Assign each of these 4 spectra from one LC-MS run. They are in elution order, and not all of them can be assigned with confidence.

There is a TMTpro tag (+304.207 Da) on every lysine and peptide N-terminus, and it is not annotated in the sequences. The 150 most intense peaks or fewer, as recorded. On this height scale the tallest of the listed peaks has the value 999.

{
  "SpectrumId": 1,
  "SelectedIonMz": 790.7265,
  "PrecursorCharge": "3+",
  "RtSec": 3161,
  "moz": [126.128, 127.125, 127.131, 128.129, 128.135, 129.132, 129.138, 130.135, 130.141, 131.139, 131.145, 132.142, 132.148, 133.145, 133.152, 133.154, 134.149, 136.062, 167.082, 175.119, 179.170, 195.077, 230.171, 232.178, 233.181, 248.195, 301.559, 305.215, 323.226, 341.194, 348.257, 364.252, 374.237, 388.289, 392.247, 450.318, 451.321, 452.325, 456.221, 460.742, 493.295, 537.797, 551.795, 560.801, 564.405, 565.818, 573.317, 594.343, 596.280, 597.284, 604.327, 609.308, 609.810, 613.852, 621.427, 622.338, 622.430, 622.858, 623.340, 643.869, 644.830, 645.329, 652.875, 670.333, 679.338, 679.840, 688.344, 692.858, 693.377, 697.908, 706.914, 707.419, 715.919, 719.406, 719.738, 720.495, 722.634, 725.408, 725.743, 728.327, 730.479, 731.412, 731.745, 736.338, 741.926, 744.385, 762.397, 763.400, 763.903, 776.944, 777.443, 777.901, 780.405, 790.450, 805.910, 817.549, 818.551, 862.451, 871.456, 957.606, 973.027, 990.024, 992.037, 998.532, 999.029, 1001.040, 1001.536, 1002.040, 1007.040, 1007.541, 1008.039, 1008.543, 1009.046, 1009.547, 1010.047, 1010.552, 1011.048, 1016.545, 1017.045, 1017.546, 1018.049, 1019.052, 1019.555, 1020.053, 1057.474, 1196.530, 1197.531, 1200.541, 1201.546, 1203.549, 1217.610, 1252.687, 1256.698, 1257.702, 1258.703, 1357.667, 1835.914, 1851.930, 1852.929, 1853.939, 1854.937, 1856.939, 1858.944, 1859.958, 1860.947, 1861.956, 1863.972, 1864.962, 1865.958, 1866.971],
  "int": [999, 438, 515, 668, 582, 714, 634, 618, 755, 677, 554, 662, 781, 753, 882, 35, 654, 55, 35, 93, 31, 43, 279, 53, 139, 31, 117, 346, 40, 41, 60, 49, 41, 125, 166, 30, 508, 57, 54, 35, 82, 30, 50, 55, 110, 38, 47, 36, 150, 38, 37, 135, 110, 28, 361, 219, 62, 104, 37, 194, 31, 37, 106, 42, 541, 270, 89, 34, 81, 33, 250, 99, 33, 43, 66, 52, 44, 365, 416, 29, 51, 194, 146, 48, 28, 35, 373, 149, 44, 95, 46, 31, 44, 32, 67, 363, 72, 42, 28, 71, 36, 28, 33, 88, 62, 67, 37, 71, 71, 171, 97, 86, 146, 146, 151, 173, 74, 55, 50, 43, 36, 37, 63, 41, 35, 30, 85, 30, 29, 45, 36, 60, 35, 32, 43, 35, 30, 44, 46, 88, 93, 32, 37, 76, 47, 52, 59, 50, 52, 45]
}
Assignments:
451.321	y1
564.405	y2
621.427	y3
720.495	y4
817.549	y5
392.247	b1
493.295	b2
622.338	b3
693.377	b4
957.606	y7-H3PO4
706.914	y11-H3PO4^2
604.327	b3-H2O
762.397	b5-H3PO4
551.795	b8-H3PO4^2
1217.610	b9-H3PO4
609.308	b9-H3PO4^2
644.830	b10-H3PO4^2
728.327	b11-H3PO4^2
364.252	a1
594.343	a3
341.194	internal-PSR
456.221	internal-PSRD
305.215	intact tag
126.128	reporter
127.125	reporter
127.131	reporter
128.129	reporter
128.135	reporter
129.132	reporter
129.138	reporter
130.135	reporter
130.141	reporter
131.139	reporter
131.145	reporter
132.142	reporter
132.148	reporter
133.145	reporter
133.152	reporter
133.154	reporter
134.149	reporter
452.325	y1+i
609.810	b9-H3PO4^2+i
622.430	y3+i
623.340	b3+i
645.329	b10-H3PO4^2+i
707.419	y11-H3PO4^2+i
763.400	b5-H3PO4+i
818.551	y5+i
Sequences that fit:
#1 STEAS[+79.9663]PSRDAS[+79.9663]PVGLK [0.95]
Explained intensity: 65%

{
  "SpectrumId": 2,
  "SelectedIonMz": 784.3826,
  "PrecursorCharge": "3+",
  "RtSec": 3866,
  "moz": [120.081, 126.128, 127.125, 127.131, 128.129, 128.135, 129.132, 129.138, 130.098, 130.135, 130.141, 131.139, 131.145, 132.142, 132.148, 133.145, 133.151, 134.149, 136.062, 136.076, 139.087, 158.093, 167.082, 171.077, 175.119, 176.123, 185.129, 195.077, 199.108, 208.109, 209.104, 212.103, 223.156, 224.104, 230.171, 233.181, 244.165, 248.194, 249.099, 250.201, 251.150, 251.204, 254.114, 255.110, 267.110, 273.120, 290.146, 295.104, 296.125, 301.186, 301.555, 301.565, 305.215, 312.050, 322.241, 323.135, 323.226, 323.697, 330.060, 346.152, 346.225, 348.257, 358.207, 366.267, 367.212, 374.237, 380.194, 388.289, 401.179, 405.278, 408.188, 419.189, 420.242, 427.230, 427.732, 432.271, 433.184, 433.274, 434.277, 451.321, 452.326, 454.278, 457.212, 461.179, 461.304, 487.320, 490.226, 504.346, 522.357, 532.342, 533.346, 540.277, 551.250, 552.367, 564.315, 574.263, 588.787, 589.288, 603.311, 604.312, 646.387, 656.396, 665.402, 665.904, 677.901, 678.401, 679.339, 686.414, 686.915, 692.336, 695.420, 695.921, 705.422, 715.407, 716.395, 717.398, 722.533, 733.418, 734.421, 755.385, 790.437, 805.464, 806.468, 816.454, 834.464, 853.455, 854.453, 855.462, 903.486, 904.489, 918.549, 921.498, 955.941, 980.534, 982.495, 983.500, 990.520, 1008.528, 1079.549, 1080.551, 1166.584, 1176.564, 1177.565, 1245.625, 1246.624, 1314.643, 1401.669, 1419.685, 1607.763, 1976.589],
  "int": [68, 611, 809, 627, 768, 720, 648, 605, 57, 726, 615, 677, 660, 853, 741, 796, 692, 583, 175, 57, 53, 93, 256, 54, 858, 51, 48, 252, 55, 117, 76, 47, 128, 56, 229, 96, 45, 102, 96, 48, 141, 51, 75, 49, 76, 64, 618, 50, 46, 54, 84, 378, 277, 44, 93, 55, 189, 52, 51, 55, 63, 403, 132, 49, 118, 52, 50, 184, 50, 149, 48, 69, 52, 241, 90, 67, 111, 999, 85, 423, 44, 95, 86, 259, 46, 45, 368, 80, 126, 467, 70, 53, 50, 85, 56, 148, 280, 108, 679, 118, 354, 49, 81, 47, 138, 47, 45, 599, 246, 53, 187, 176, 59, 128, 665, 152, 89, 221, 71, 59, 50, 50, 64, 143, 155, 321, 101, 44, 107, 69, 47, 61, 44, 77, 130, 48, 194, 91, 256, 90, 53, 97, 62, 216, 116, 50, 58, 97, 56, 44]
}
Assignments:
175.119	y1
290.146	y2
419.189	y3
490.226	y4
603.311	y5
716.395	y6
853.455	y7
427.230	y7^2
982.495	y8
1079.549	y9
540.277	y9^2
433.274	b1
532.342	b2
646.387	b3
733.418	b4
834.464	b5
921.498	b6
1008.528	b7
158.093	y1-NH3
273.120	y2-NH3
401.179	y3-H2O
1245.625	y11-H3PO4
1419.685	y13-H3PO4
1607.763	y15-H3PO4
715.407	b4-H2O
816.454	b5-H2O
903.486	b6-H2O
990.520	b7-H2O
405.278	a1
504.346	a2
705.422	a4
806.468	a5
980.534	a7
185.129	internal-LA
223.156	internal-HL-CO
249.099	internal-EH-H2O
251.150	internal-HL
267.110	internal-EH
380.194	internal-EHL
305.215	intact tag
126.128	reporter
127.125	reporter
127.131	reporter
128.129	reporter
128.135	reporter
129.132	reporter
129.138	reporter
130.135	reporter
130.141	reporter
131.139	reporter
131.145	reporter
132.142	reporter
132.148	reporter
133.145	reporter
133.151	reporter
134.149	reporter
176.123	y1+i
427.732	y7^2+i
434.277	b1+i
533.346	b2+i
604.312	y5+i
717.398	y6+i
734.421	b4+i
854.453	y7+i
855.462	y7+2i
904.489	b6-H2O+i
983.500	y8+i
1080.551	y9+i
1246.624	y11-H3PO4+i
Sequences that fit:
#1 QVNSTSSPS[+79.9663]PEHLLAEDR [0.70]
#2 QVNSTSS[+79.9663]PSPEHLLAEDR [0.25]
The site of the modification is ambiguous.

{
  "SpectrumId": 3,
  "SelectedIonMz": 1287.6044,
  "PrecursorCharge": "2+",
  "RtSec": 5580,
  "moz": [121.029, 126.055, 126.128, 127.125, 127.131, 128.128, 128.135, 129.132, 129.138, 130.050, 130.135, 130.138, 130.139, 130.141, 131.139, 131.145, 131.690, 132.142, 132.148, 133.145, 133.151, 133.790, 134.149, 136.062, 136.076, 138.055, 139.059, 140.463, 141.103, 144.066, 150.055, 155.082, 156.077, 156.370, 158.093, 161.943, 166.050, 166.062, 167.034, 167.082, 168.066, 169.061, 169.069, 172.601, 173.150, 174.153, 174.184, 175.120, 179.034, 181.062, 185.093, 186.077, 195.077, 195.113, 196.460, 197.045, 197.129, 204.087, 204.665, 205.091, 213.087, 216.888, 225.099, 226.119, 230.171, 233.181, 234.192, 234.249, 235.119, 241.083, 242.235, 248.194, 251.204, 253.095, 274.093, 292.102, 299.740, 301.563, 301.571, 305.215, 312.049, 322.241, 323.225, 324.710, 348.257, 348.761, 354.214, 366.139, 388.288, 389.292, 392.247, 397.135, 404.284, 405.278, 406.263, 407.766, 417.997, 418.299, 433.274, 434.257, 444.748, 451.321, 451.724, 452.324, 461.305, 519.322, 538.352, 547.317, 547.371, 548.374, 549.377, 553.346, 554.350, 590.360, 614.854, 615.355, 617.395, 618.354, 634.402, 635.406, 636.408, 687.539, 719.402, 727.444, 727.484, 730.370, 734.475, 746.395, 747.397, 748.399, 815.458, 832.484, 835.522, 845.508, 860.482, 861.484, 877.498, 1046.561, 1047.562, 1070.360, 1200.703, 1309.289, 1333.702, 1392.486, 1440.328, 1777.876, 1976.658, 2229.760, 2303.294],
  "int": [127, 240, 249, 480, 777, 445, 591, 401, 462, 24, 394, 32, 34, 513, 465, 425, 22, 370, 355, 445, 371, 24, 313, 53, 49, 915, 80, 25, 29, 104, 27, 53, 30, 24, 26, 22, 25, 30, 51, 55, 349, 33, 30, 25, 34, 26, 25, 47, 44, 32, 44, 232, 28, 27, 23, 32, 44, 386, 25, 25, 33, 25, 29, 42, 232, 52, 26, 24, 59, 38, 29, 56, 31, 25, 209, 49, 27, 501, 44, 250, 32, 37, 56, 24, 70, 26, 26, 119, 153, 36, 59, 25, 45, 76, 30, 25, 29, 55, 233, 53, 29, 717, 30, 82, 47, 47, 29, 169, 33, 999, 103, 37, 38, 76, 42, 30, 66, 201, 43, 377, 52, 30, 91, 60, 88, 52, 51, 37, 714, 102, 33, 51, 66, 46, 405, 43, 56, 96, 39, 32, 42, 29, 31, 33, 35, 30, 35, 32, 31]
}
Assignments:
451.321	y1
548.374	y2
635.406	y3
734.475	y4
835.522	y5
433.274	b1
547.317	b2
618.354	b3
747.397	b4
860.482	b5
1046.561	b6
617.395	y3-H2O
730.370	b4-NH3
405.278	a1
519.322	a2
590.360	a3
719.402	a4
832.484	a5
167.082	internal-SP-H2O
185.093	internal-SP
305.215	intact tag
126.128	reporter
127.125	reporter
127.131	reporter
128.128	reporter
128.135	reporter
129.132	reporter
129.138	reporter
130.135	reporter
130.138	reporter
130.139	reporter
130.141	reporter
131.139	reporter
131.145	reporter
132.142	reporter
132.148	reporter
133.145	reporter
133.151	reporter
134.149	reporter
452.324	y1+i
549.377	y2+i
636.408	y3+i
748.399	b4+i
861.484	b5+i
1047.562	b6+i
Sequences that fit:
#1 QNAEIWS[+79.9663]S[+79.9663]TEETVSPK [0.45]
#2 QNAEIWS[+79.9663]ST[+79.9663]EETVSPK [0.35]
#3 QNAEIWSS[+79.9663]T[+79.9663]EETVSPK [0.15]
The site of the modification is ambiguous.

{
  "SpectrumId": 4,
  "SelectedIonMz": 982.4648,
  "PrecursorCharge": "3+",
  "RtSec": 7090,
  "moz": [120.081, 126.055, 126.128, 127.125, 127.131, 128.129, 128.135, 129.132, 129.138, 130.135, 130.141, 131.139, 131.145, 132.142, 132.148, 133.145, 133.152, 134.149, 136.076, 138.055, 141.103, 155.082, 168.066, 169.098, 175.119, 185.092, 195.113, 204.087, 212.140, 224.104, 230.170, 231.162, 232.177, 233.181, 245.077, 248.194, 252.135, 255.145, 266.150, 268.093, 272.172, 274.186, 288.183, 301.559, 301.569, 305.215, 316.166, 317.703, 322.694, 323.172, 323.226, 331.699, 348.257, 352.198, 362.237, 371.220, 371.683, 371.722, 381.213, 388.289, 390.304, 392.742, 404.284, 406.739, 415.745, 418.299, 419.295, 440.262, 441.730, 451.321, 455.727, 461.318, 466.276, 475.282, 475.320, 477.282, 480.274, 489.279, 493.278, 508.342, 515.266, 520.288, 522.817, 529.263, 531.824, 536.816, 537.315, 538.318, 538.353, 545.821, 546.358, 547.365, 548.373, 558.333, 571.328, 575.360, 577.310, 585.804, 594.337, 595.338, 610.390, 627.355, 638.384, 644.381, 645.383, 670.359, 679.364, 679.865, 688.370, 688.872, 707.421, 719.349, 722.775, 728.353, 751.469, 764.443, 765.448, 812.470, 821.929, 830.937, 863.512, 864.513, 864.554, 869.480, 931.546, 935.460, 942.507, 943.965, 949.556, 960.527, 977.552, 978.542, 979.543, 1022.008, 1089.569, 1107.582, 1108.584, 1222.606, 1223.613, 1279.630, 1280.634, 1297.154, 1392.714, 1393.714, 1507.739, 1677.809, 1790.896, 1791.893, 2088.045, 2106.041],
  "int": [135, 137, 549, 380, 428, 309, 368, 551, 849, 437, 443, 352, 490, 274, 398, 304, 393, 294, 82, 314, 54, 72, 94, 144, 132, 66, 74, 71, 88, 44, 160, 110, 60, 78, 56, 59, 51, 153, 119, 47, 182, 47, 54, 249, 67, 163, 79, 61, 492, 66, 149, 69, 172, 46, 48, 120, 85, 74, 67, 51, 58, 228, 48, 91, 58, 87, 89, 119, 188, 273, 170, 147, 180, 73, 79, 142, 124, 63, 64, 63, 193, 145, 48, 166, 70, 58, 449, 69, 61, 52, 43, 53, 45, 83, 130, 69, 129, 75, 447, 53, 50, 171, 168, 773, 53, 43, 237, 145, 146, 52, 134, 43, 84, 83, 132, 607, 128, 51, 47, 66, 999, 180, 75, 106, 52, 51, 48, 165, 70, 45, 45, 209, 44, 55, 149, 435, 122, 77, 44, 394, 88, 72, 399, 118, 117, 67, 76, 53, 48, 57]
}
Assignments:
175.119	y1
272.172	y2
440.262	y4
537.315	y5
594.337	y6
707.421	y7
764.443	y8
863.512	y9
978.542	y10
1107.582	y11
1222.606	y12
1279.630	y13
1392.714	y14
1507.739	y15
461.318	b1
231.162	b1^2
575.360	b2
288.183	b2^2
371.683	b3^2
455.727	b5^2
529.263	b6^2
585.804	b7^2
255.145	y2-NH3
520.288	y5-NH3
577.310	y6-NH3
960.527	y10-H2O
1089.569	y11-H2O
1677.809	y17-H3PO4
1790.896	y18-H3PO4
2106.041	y21-H3PO4
558.333	b2-NH3
644.381	b3-H3PO4
322.694	b3-H3PO4^2
371.220	b4-H3PO4^2
812.470	b5-H3PO4
406.739	b5-H3PO4^2
480.274	b6-H3PO4^2
536.816	b7-H3PO4^2
728.353	b10-H3PO4^2
547.365	a2
141.103	internal-PA-CO
155.082	internal-GP
169.098	internal-PA
195.113	internal-PP
245.077	internal-DE
252.135	internal-GPP
266.150	internal-PPA
316.166	internal-PAF
323.172	internal-GPPA
120.081	imm F
305.215	intact tag
126.128	reporter
127.125	reporter
127.131	reporter
128.129	reporter
128.135	reporter
129.132	reporter
129.138	reporter
130.135	reporter
130.141	reporter
131.139	reporter
131.145	reporter
132.142	reporter
132.148	reporter
133.145	reporter
133.152	reporter
134.149	reporter
371.722	b4-H3PO4^2+i
538.318	y5+i
595.338	y6+i
645.383	b3-H3PO4+i
765.448	y8+i
864.513	y9+i
979.543	y10+i
1108.584	y11+i
1223.613	y12+i
1280.634	y13+i
1393.714	y14+i
1791.893	y18-H3PO4+i
Sequences that fit:
#1 RNS[+79.9663]PAFLS[+79.9663]TDLGDEDVGLGPPAPR [0.60]
#2 RNS[+79.9663]PAFLST[+79.9663]DLGDEDVGLGPPAPR [0.40]
The site of the modification is ambiguous.

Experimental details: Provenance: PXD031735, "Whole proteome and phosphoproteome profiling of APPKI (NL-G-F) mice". The sample was taken from Mus musculus. Sample conditions: material: brain. Proteins were proteolysed with trypsin. For these measurements the instrument was Q Exactive HF and fragmentation was done by HCD.